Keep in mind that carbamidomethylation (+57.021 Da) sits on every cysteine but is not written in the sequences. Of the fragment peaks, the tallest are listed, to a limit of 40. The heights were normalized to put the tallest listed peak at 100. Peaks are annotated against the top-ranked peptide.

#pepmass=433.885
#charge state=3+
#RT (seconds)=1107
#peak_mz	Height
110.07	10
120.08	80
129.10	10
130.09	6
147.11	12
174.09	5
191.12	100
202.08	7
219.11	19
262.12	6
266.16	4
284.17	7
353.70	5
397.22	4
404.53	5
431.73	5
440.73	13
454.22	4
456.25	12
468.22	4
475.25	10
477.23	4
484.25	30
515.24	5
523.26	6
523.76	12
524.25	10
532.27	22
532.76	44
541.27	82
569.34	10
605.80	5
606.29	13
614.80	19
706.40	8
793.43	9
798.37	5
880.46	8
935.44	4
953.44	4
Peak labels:
147.11: y1+ +K
284.17: y2+ +H
456.25: y4+ +TA
569.34: y5+ +L
706.40: y6+ +H
353.70: y6++
793.43: y7+ +S
397.22: y7++
880.46: y8+ +S
440.73: y8++
484.25: y9++ +S
541.27: y10++ +N
614.80: y11++ +F
219.11: b2+ +AF
129.10: y1-H2O+
130.09: y1-NH3+
266.16: y2-H2O+
431.73: y8-H2O++
475.25: y9-H2O++
532.27: y10-H2O++
532.76: y10-NH3++
605.80: y11-H2O++
606.29: y11-NH3++
191.12: a2+
174.09: internal NS-CO
202.08: internal NS
262.12: internal FN
110.07: imm H
120.08: imm F
Shortlist:
1) AFNSSSHLTAHK (prob. 99%)
Precursor neutral mass: 1298.633 Da; Residues whose order the peaks leave open: T9-A10

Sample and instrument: The sample: run type: standard. Fragmentation type: HCD. The sample consists of synthetic peptides.